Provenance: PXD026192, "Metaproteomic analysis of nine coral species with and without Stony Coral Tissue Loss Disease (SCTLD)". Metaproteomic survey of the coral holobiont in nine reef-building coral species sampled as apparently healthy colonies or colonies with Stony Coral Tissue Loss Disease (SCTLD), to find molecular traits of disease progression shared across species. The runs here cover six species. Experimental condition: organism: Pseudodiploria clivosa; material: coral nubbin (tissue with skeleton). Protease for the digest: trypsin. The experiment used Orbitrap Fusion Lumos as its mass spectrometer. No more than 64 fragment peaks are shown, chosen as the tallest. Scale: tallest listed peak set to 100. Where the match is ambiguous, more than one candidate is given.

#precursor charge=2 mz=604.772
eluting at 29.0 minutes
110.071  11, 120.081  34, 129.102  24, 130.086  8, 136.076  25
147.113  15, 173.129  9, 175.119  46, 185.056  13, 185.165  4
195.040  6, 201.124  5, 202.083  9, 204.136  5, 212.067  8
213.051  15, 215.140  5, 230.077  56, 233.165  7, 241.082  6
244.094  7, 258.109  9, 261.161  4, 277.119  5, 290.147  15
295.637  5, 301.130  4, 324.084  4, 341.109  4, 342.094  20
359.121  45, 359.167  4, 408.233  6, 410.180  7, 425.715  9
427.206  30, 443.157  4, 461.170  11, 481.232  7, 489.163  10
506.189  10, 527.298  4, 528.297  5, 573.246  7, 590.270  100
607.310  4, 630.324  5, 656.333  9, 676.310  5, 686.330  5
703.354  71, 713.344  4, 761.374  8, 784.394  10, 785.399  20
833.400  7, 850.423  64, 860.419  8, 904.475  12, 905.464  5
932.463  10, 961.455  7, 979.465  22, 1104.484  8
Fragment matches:
y1 +R 175.119
y2 +D 290.147
y3 +H 427.206
y4 +Y 590.270
y4²⁺ 295.637
y5 +I 703.354
y6 +F 850.423
y6²⁺ 425.715
b2 +EN 244.094
b3 +D 359.121
b4 +F 506.189
y3-NH3 410.180
y4-NH3 573.246
y5-NH3 686.330
y6-NH3 833.400
b3-H2O 341.109
b3-NH3 342.094
b4-NH3 489.163
int(ND-CO) 202.083
int(ND) 230.077
int(FI-CO) 233.165
int(FI) 261.161
int(YH) 301.130
imm. H 110.071
imm. F 120.081
imm. Y 136.076
Potential peptides: {"ENDFIYHDR": 0.99}
Elemental formula: C53H73N15O18; Theoretical neutral mass: 1207.5258 Da; Backbone bonds with an ion: 7 of 8; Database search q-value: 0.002; Order not shown by the fragments: E1-N2